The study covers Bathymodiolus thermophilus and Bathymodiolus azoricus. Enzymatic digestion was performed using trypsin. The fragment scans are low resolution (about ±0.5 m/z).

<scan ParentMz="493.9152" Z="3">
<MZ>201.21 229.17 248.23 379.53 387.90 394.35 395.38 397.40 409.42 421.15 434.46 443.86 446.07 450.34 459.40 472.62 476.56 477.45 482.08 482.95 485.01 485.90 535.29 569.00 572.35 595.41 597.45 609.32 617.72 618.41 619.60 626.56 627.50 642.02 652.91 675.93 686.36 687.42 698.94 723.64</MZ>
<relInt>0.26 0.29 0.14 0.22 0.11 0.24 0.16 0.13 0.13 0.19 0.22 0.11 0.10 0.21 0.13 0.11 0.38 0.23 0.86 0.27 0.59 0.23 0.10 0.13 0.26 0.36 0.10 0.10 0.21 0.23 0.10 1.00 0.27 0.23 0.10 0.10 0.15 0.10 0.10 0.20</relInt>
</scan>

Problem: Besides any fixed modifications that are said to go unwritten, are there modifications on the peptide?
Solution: No.

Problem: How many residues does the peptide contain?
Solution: 13 residues in total.

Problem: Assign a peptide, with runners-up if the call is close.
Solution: {"DIDEVNAQISTFK": "high, 99%"}

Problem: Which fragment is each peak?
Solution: 201.21 -> a(2), 229.17 -> b(2), 379.53 -> b(7)++, 569.00 -> y(10)++, 572.35 -> b(5), 595.41 -> y(5), 626.56 -> y(11)++, 686.36 -> b(6)